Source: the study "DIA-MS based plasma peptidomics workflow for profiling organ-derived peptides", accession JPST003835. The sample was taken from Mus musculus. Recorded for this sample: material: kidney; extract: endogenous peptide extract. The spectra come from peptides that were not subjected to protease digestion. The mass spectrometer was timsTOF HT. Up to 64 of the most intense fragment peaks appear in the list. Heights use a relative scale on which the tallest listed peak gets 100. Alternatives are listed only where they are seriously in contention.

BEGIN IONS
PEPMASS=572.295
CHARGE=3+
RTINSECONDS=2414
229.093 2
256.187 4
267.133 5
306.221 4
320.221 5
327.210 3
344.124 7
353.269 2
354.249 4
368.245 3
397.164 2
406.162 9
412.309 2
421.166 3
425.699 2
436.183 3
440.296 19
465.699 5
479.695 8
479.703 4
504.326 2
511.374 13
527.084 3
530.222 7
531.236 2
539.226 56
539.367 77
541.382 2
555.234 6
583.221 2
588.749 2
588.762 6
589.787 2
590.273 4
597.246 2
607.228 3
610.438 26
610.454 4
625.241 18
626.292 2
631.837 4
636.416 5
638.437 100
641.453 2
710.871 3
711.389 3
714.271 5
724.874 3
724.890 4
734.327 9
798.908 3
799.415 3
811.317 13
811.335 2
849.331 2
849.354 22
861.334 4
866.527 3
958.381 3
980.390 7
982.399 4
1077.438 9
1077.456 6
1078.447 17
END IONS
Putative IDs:
* GRLLVVPMDGSHWFT (confidence 0.99)
Modified residues: none
Precursor neutral mass: 1713.863 Da
Stretches of unproven order: G1-L3, G10-S11, F14-T15
Identified fragments:
mz,ion
267.133,y2
327.210,b3
368.245,b7^2
440.296,b4
511.374,a5
530.222,y9-H2O^2
539.226,y9^2
539.367,b5
588.762,y10^2
590.273,y4
610.438,a6
625.241,int. PMDGSH
631.837,b12^2
638.437,b6
724.874,b13^2
734.327,y6
849.354,y7
866.527,b8
980.390,y8
1077.438,y9